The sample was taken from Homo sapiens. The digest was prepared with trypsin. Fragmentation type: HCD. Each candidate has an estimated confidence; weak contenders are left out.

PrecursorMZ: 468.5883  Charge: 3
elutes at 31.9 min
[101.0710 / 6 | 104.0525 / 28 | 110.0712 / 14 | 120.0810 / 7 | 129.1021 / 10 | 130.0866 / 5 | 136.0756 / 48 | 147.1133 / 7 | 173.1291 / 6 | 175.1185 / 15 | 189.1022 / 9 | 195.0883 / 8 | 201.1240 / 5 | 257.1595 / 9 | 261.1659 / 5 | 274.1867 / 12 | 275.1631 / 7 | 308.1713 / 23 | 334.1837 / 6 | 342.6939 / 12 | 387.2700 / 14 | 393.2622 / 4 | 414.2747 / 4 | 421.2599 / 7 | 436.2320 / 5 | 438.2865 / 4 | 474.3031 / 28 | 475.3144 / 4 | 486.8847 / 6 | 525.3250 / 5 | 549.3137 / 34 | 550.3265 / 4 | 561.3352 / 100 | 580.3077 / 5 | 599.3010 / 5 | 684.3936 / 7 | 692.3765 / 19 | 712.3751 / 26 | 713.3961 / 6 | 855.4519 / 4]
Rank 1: LGHIQYMSSIVR
Reliability: 99%
Next best: nothing close
Modified residues: none
Elemental formula: C62H102N18O17S
Calculated mass: 1402.7391 Da
Error: +2.8 ppm
Matched intensity: 78%
Cleavages seen: 9 of 11
Protein match: Neurobeachin-like protein 2 (NBEAL2, Q6ZNJ1)
Neutral mass: 1402.743 Da
Labelled peaks: 175.1185 = y1, 274.1867 = y2, 387.2700 = y3, 474.3031 = y4, 561.3352 = y5, 692.3765 = y6, 308.1713 = b3, 421.2599 = b4, 549.3137 = b5, 275.1631 = b5^2+, 712.3751 = b6, 257.1595 = y2-NH3, 393.2622 = a4, 173.1291 = int. SI-CO, 195.0883 = int. GH, 201.1240 = int. SI, 436.2320 = int. GHIQ, 101.0710 = imm(Q), 104.0525 = imm(M), 110.0712 = imm(H), 136.0756 = imm(Y)